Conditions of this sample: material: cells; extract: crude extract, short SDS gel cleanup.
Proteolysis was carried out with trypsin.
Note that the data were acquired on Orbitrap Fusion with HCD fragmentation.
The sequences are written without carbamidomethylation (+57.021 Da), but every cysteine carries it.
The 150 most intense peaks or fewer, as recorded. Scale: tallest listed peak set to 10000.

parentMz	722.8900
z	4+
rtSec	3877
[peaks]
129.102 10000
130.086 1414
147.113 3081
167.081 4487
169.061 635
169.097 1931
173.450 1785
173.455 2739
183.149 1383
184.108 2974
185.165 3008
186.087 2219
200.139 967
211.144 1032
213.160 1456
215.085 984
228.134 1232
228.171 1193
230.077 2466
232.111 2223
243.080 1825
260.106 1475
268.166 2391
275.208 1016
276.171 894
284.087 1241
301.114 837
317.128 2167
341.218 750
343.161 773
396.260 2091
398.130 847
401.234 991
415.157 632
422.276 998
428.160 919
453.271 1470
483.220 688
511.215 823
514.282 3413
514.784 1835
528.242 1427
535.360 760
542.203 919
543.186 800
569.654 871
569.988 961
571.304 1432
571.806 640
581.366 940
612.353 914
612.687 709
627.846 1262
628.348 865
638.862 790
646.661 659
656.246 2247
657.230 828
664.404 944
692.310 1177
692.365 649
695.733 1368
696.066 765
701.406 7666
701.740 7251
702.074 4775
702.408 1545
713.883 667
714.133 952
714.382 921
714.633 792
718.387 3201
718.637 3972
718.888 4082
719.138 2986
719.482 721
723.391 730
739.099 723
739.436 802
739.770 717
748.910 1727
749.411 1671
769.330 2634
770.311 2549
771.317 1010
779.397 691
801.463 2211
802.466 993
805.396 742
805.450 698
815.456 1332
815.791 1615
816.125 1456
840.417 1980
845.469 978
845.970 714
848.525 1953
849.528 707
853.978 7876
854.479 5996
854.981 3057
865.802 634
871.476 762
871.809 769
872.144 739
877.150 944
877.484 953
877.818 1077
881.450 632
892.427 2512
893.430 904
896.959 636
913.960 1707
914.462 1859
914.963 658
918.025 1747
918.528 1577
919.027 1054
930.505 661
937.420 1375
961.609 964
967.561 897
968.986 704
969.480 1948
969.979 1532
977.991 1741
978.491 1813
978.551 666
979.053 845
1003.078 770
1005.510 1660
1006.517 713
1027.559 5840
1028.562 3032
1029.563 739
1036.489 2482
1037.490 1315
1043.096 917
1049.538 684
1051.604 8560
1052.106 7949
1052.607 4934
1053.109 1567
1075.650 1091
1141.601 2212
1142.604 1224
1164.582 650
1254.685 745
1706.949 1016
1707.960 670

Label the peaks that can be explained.
147.113 is y1 | 275.208 is y2 | 422.276 is y3 | 535.360 is y4 | 664.404 is y5 | 801.463 is y6 | 401.234 is y6^2 | 930.505 is y7 | 1027.559 is y8 | 514.282 is y8^2 | 1141.601 is y9 | 571.304 is y9^2 | 1254.685 is y10 | 627.846 is y10^2 | 692.365 is y11^2 | 748.910 is y12^2 | 805.450 is y13^2 | 1706.949 is y14 | 853.978 is y14^2 | 569.654 is y14^3 | 918.025 is y15^2 | 612.353 is y15^3 | 967.561 is y16^2 | 1003.078 is y17^2 | 1051.604 is y18^2 | 701.406 is y18^3 | 739.099 is y19^3 | 815.456 is y21^3 | 877.150 is y23^3 | 260.106 is b2 | 317.128 is b3 | 129.102 is y1-H2O | 130.086 is y1-NH3 | 845.469 is y14-NH3^2 | 1043.096 is y18-NH3^2 | 243.080 is b2-NH3 | 428.160 is b4-NH3 | 542.203 is b5-H2O | 543.186 is b5-NH3 | 656.246 is b6-H2O | 657.230 is b6-NH3 | 769.330 is b7-H2O | 770.311 is b7-NH3 | 937.420 is b9-H2O | 1036.489 is b10-H2O | 1164.582 is b11-H2O | 232.111 is a2 | 718.387 is prec-H2O^4 | 718.637 is prec-NH3^4 | 169.097 is PA internal | 183.149 is LP-CO internal | 186.087 is GQ internal | 200.139 is NL-CO internal | 211.144 is LP internal | 228.134 is NL internal | 228.171 is VK internal | 230.077 is DN internal | 268.166 is PAV internal | 276.171 is FK internal | 301.114 is GQD internal | 343.161 is DNL internal | 396.260 is PAVK internal | 415.157 is GQDN internal | 453.271 is PILE internal | 514.784 is y8^2 isotope | 569.988 is y14^3 isotope | 571.806 is y9^2 isotope | 612.687 is y15^3 isotope | 628.348 is y10^2 isotope | 701.740 is y18^3 isotope | 702.074 is y18^3 2nd isotope | 702.408 is y18^3 3rd isotope | 718.888 is prec-NH3^4 isotope | 719.138 is prec-NH3^4 2nd isotope | 739.436 is y19^3 isotope | 739.770 is y19^3 2nd isotope | 749.411 is y12^2 isotope | 771.317 is b7-NH3 isotope | 802.466 is y6 isotope | 815.791 is y21^3 isotope | 816.125 is y21^3 2nd isotope | 845.970 is y14-NH3^2 isotope | 854.479 is y14^2 isotope | 854.981 is y14^2 2nd isotope | 877.484 is y23^3 isotope | 877.818 is y23^3 2nd isotope | 918.528 is y15^2 isotope | 919.027 is y15^2 2nd isotope | 1028.562 is y8 isotope | 1029.563 is y8 2nd isotope | 1037.490 is b10-H2O isotope | 1052.106 is y18^2 isotope | 1052.607 is y18^2 2nd isotope | 1053.109 is y18^2 3rd isotope | 1142.604 is y9 isotope | 1707.960 is y14 isotope

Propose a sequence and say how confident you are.
* QMGQDNLPAVKPILEINPEHEIFKK - 99%
Looks chimeric with: LVQAEVSHANILSIDTEEAK, charge 3, m/z 723.05; its peaks: 213.160 is b2 | 341.218 is b3 | 692.310 is y6 | 805.396 is y7 | 892.427 is y8 | 1005.510 is y9 | 1049.538 is b10